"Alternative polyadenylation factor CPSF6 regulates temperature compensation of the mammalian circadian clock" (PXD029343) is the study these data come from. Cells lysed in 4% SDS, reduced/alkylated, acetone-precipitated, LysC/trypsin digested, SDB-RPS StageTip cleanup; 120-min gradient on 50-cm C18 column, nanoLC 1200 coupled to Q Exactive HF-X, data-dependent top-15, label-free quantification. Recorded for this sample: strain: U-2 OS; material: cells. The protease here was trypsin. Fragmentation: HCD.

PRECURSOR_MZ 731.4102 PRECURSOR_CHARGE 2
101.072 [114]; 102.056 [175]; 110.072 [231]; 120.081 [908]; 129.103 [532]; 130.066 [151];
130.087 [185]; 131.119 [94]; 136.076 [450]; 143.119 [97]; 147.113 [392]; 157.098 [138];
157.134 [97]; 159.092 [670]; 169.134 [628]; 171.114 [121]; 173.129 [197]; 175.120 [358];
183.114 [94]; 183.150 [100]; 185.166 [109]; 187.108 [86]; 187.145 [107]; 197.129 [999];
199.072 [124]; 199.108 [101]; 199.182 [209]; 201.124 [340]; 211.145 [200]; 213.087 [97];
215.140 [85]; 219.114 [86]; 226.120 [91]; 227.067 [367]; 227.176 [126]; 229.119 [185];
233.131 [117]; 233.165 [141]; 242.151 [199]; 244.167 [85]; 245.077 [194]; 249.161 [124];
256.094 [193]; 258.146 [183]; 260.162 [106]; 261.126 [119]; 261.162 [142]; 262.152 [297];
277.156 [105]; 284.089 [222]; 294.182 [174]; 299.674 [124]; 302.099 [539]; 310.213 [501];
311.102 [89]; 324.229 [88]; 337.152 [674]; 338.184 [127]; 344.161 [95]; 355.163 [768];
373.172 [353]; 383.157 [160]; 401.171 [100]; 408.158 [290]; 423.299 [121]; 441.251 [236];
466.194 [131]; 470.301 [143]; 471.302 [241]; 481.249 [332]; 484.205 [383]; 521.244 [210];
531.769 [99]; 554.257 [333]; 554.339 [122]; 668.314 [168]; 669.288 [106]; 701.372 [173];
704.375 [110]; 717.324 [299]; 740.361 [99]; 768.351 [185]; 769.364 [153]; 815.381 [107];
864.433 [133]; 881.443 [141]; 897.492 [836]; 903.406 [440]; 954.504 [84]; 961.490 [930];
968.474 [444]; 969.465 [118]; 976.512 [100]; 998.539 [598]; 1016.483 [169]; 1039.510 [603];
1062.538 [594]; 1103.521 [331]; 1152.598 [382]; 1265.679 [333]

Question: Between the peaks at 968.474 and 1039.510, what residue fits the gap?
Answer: The difference is 71.036, which corresponds to alanine (A), residue mass 71.037.

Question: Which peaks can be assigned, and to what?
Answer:
102.056	imm. E
136.076	imm. Y
169.134	a2
175.120	y1
197.129	b2
310.213	b3
423.299	b4
554.257	y4
669.288	y5
768.351	y6
881.443	y7
968.474	y8
1039.510	y9
1152.598	y10
1265.679	y11

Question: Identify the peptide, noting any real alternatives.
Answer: PVILASIVDSYER
Conf.: confident
Lower-ranked matches: none in contention